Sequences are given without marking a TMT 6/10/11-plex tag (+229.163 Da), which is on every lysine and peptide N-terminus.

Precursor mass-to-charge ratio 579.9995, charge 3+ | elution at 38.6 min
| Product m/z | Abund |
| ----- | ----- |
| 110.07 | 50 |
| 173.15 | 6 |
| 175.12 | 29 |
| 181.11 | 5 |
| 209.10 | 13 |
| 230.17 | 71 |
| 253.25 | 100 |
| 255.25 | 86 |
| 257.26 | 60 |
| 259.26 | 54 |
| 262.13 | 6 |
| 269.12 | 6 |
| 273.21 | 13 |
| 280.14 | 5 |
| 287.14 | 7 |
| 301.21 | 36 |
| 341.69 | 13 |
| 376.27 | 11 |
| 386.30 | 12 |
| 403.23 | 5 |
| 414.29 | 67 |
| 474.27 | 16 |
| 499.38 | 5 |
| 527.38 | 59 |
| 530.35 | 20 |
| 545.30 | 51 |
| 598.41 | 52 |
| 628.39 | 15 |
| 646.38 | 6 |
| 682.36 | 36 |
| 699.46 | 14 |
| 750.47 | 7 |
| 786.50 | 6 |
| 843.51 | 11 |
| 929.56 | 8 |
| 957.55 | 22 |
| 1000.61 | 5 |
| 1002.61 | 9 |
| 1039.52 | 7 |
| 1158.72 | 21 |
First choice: ALIATSGNVHAAVER
Chance of being right: 0.99
Formula: C72[13C]4H129N22[15N]O23
Precursor mass error: +1.8 ppm
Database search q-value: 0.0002
Neutral mass: 1736.977 Da
Peak labels:
- 175.12: y1
- 403.23: y3
- 474.27: y4
- 545.30: y5
- 682.36: y6
- 341.69: y6^2+
- 1039.52: y10
- 301.21: b1
- 414.29: b2
- 527.38: b3
- 598.41: b4
- 699.46: b5
- 786.50: b6
- 843.51: b7
- 957.55: b8
- 287.14: y2-NH3
- 273.21: a1
- 386.30: a2
- 499.38: a3
- 929.56: a8
- 181.11: HA-CO internal
- 209.10: HA internal
- 280.14: HAA internal
- 110.07: Imm-H
- 230.17: intact tag

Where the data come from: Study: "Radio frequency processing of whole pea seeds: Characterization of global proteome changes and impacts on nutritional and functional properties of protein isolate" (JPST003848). Species sampled: Lathyrus oleraceus subsp. oleraceus. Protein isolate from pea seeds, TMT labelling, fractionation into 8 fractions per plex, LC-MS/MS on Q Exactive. Recorded for this sample: material: seed protein isolate. Protease: trypsin. Instrument of acquisition: Q Exactive.